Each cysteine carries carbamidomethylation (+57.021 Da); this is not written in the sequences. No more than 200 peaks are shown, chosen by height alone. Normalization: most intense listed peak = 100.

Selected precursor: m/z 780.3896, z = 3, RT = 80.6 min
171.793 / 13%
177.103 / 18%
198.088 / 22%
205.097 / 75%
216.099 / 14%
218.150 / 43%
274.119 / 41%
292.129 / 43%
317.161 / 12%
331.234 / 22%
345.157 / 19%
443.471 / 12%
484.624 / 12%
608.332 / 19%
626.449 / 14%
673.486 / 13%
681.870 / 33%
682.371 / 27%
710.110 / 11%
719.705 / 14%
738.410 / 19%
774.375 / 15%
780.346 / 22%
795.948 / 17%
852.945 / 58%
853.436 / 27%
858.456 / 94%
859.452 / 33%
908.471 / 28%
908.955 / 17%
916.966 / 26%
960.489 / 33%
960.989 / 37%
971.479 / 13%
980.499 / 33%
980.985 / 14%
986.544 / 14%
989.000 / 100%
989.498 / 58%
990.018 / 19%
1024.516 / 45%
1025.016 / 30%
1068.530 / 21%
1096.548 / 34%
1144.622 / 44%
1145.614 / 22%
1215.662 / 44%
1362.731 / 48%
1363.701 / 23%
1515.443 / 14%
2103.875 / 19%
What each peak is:
989.000 → y19(2+)
858.456 → y8
205.097 → b2
989.498 → y19(2+)+i
852.945 → y16(2+)
1362.731 → y13
1024.516 → y20(2+)
1215.662 → y12
1144.622 → y11
292.129 → b3
218.150 → y2
274.119 → b3-18
960.989 → y18(2+)+i
1096.548 → y22(2+)
960.489 → y18(2+)
681.870 → y13(2+)
1025.016 → y20(2+)+i
682.371 → y13(2+)+i
916.966 → y17(2+)
198.088 → int SQ-18
331.234 → y3
608.332 → y12(2+)
345.157 → b4-18
738.410 → y14(2+)
177.103 → a2
986.544 → y9
216.099 → int SQ
Ranked matches: {"FGSAGSQNDIFAGTKPDSLDIAK": "confident"}
Formula: C102H159N27O36; Source protein: Uncharacterized protein (RvY_04827-1, A0A1D1USZ6); Observed mass: 2338.147 Da; Stretches of unproven order: N8-D9, G13-T14, P16-D20, A22-K23

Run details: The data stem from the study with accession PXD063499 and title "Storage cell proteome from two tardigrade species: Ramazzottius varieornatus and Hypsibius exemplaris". Species in the dataset: Ramazzottius varieornatus and Hypsibius exemplaris. Storage cells from 100 starved adults per replicate isolated in HBSS, filtered (35 µm), processed with iST kit (lysis, trypsin digestion); nanoLC C18 120 min gradient, Orbitrap Exploris 480 with FAIMS (CV -45/-60), DDA HCD. Sample details: material: storage cells; treatment: starved 48 h. Proteins were digested with trypsin. Instrument and fragmentation method: Orbitrap Exploris 480, HCD.